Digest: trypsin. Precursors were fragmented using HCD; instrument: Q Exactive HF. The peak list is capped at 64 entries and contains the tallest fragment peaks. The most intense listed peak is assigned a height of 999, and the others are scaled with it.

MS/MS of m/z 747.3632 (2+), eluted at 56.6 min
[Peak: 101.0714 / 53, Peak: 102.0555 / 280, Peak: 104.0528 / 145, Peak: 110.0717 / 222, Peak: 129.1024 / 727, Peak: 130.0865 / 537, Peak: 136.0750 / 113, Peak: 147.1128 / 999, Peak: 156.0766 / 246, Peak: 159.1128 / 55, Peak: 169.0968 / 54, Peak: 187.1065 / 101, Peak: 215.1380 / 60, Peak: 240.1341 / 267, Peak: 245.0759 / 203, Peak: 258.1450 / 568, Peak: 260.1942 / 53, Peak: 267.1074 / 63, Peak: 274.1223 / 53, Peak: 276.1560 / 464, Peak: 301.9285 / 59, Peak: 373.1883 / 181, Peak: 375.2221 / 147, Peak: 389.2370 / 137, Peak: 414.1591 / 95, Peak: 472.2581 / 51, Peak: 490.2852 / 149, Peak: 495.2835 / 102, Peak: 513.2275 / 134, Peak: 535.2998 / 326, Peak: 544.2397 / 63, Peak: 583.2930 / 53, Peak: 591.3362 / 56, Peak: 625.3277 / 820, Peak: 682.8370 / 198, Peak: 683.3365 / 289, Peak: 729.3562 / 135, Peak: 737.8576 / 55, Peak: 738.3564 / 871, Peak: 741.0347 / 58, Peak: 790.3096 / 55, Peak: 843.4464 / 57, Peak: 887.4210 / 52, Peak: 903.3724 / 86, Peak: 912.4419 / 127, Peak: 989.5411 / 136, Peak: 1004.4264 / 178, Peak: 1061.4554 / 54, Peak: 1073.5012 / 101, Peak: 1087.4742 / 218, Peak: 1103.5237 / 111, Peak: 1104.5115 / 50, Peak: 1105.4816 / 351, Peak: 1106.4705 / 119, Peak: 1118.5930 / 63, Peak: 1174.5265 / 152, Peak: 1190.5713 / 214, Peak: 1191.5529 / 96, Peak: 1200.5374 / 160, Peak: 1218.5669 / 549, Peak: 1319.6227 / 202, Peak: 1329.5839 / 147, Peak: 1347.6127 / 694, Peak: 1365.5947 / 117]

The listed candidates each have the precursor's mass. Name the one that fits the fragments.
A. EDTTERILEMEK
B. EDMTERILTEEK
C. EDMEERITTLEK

The answer is C. How many b and y ions does each candidate match? 7 for A, 8 for B and 16 for C.

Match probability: 98%
Peak annotations:
- y1, 147.1128
- prec-18^2, 738.3564
- y10^2, 625.3277
- y1-18, 129.1024
- b11, 1347.6127
- y2-18, 258.1450
- b10, 1218.5669
- y1-17, 130.0865
- y2, 276.1560
- b9, 1105.4816
- y11^2+i, 683.3365
- a1, 102.0555
- b9-18, 1087.4742
- a10, 1190.5713
- b2, 245.0759
- y11^2, 682.8370
- b8, 1004.4264
- b10-18, 1200.5374
- y4, 490.2852
- b11-18, 1329.5839
- M immonium, 104.0528
- y3, 389.2370
- y8^2, 495.2835
- b7, 903.3724
- b9-18^2, 544.2397
- y9, 1118.5930
- int(IT), 215.1380
- y5, 591.3362
- b6, 790.3096